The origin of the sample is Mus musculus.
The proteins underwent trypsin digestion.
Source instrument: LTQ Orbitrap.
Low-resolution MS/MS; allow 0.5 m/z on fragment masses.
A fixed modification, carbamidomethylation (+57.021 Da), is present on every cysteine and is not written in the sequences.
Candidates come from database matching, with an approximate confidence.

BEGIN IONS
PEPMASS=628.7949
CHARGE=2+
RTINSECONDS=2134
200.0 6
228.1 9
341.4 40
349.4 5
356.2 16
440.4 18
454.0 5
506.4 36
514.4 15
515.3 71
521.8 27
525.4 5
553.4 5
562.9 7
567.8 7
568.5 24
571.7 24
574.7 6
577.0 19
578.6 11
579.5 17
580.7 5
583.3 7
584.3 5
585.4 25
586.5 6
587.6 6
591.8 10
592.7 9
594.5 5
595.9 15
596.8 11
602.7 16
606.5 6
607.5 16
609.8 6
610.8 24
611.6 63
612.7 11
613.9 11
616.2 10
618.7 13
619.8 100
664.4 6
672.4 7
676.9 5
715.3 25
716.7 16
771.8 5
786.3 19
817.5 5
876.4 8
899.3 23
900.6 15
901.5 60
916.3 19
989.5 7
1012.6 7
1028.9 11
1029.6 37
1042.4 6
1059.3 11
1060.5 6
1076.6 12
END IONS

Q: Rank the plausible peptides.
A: NLQDAM[Oxidation]QVCR[Label:13C(6)]
Confidence: 99%

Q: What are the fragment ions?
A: 228.1 (b2); 341.4 (y2); 356.2 (b3); 440.4 (y3); 506.4 (y8-H2O++); 515.3 (y8++); 525.4 (b5-NH3); 568.5 (y4); 619.8 (precursor-H2O++); 672.4 (b6-NH3); 715.3 (y5); 786.3 (y6); 817.5 (b7); 901.5 (y7); 916.3 (b8); 1012.6 (y8-NH3); 1029.6 (y8); 1059.3 (b9-NH3); 1060.5 (b9-NH3 iso1); 1076.6 (b9)